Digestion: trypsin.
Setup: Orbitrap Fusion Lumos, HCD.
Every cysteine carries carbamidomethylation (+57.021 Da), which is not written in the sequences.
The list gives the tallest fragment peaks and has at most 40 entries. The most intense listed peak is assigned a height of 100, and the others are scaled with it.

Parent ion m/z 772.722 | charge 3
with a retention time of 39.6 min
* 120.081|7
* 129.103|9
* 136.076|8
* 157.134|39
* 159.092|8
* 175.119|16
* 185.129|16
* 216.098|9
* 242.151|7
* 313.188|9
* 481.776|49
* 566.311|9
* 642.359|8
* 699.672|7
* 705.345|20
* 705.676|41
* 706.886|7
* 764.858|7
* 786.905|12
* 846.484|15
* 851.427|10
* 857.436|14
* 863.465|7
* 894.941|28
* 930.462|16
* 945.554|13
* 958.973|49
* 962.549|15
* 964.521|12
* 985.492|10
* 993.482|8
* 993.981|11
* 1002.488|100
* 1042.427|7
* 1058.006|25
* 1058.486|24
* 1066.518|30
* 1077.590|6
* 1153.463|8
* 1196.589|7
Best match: ALQSGASECHVVDLREEFIR, probability 99%
Molecular formula: C98H158N30O33S | Share of listed intensity explained: 66% | Bond coverage: 10 of 19 | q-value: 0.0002 | Observed mass: 2315.144 Da | Order taken from the database: A1-L2, H10-D13, L14-I19
What each peak is: 120.081 (imm(F)); 157.134 (a2); 175.119 (y1); 185.129 (b2); 216.098 (internal QS); 242.151 (internal LQ); 313.188 (b3); 481.776 (y7^2); 706.886 (y11^2); 786.905 (y12^2); 851.427 (y13^2); 894.941 (y14^2); 930.462 (y15^2); 958.973 (y16^2); 962.549 (y7); 993.482 (y17-18^2); 993.981 (y17-17^2); 1002.488 (y17^2); 1058.006 (y18-17^2); 1066.518 (y18^2)